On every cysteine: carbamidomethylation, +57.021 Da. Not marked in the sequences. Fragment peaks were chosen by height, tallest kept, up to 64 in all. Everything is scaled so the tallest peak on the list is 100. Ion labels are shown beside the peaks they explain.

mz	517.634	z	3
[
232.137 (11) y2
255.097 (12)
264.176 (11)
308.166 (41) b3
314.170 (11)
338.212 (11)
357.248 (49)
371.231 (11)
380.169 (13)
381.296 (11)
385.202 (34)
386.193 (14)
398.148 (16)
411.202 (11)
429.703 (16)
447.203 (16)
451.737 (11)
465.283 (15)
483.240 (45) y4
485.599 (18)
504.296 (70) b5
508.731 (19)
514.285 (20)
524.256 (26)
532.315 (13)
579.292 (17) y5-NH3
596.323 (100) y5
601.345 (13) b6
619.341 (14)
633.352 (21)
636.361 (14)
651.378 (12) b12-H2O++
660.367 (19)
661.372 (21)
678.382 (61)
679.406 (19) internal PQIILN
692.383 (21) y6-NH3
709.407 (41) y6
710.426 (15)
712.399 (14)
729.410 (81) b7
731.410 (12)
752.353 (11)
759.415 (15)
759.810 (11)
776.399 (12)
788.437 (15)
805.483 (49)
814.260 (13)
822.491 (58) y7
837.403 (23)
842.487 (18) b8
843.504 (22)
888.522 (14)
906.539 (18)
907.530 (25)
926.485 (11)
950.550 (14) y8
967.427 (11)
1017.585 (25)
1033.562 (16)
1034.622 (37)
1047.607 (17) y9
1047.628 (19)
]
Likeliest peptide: IGHPVPQIILNHGR [0.99]
Modified residues: none | Molecular formula: C70H115N23O17 | Monoisotopic mass: 1549.8841 Da | Bonds covered: 8 of 13 | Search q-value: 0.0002 | Organism: Mus musculus | Observed mass: 1549.880 Da | Order not fixed by the main ion series: I1-H3, P4-V5, N11-H12, G13-R14

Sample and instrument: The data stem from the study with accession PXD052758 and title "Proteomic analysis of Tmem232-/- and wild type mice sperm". Sampled organism(s): Mus musculus. Sample conditions: material: sperm from caudal epididymis; time: 8 weeks old; multiplexed genotypes: Tmem232 knockout and wild type. enzyme=trypsin. Spectra were acquired on timsTOF Pro. Fragment peaks have been charge-reduced to 1+ wherever their charge could be determined.